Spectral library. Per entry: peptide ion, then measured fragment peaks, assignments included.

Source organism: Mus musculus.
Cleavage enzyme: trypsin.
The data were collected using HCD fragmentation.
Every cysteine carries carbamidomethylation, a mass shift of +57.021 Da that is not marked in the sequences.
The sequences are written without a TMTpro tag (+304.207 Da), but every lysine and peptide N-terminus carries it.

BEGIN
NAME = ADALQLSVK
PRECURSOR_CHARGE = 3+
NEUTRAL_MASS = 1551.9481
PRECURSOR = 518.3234
m/e | Abundance | label
136.076 | 0.015 | 
159.113 | 0.074 | SV-CO internal
173.129 | 0.022 | LS-CO internal
187.108 | 0.017 | SV internal
197.128 | 0.021 | 
201.123 | 0.037 | LS internal
214.155 | 0.026 | LQ-CO internal
225.124 | 0.019 | 
230.170 | 0.031 | 
233.180 | 0.012 | 
242.150 | 0.067 | LQ internal
267.149 | 0.018 | 
274.690 | 0.019 | 
275.698 | 0.020 | y2++
281.662 | 0.041 | 
294.145 | 0.017 | 
295.144 | 0.024 | 
305.214 | 0.028 | tag ion
311.172 | 0.056 | 
315.201 | 0.018 | 
331.147 | 0.016 | 
338.204 | 0.167 | 
346.717 | 0.016 | 
376.252 | 0.026 | b1
388.288 | 0.026 | 
396.192 | 0.016 | 
402.233 | 0.060 | 
424.187 | 0.027 | 
430.780 | 0.025 | y5-H2O++
450.318 | 0.034 | 
451.320 | 0.780 | y1
458.776 | 0.023 | 
460.190 | 0.025 | 
486.280 | 0.038 | 
488.185 | 0.018 | 
491.279 | 0.154 | b2
493.286 | 0.020 | 
502.292 | 0.019 | 
534.321 | 0.022 | a3
548.373 | 0.119 | 
549.386 | 0.020 | 
550.389 | 0.375 | y2
561.313 | 0.040 | 
562.316 | 1.000 | b3
619.411 | 0.034 | y3-H2O
636.418 | 0.027 | 
637.421 | 0.611 | y3
647.405 | 0.065 | a4
674.397 | 0.028 | 
675.400 | 0.643 | b4
692.427 | 0.028 | 
696.867 | 0.026 | 
697.366 | 0.034 | 
732.495 | 0.030 | y4-H2O
750.505 | 0.248 | y4
775.465 | 0.030 | a5
802.457 | 0.025 | 
803.459 | 0.525 | b5
861.537 | 0.025 | y5-NH3
878.564 | 0.014 | y5
916.544 | 0.021 | b6
968.542 | 0.012 | 
985.564 | 0.082 | b7-H2O
1233.595 | 0.013 | 
END
P(correct): 99%